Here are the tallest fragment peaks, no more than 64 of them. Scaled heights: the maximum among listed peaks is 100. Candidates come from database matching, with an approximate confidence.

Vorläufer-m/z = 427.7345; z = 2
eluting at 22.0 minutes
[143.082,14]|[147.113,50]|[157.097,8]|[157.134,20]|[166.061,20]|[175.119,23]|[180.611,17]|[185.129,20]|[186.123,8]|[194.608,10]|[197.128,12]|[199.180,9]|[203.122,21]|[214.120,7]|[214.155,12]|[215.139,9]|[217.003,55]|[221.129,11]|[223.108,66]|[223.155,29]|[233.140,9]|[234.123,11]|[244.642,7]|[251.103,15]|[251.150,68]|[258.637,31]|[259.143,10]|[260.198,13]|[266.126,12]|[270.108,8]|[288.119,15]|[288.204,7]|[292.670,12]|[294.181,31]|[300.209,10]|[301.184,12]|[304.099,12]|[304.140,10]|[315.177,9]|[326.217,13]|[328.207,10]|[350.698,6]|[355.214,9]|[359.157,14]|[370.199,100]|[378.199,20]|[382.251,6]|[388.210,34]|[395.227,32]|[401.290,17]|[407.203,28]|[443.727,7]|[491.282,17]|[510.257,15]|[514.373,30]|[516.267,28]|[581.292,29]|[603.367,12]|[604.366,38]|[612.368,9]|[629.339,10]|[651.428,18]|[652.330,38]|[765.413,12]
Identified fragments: 223.11 a2; 147.11 y1; 604.37 y6; 378.20 y4; 491.28 y5; 251.10 b2
Rank 1: SYILSGSK
Certainty: 90%
Could also be: -
Precursor mass error: -0.1 ppm
Share of listed intensity explained: 16%
Bonds covered: 4 of 7
Species: Bos taurus
Precursor neutral mass: 853.454 Da
Residues whose order the peaks leave open: S1-Y2, S5-S7

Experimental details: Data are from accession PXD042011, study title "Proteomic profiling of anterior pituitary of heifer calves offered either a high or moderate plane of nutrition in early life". Sample source (organism): Bos taurus. The peptides come from proteins digested with trypsin. Acquisition: HCD on Q Exactive HF.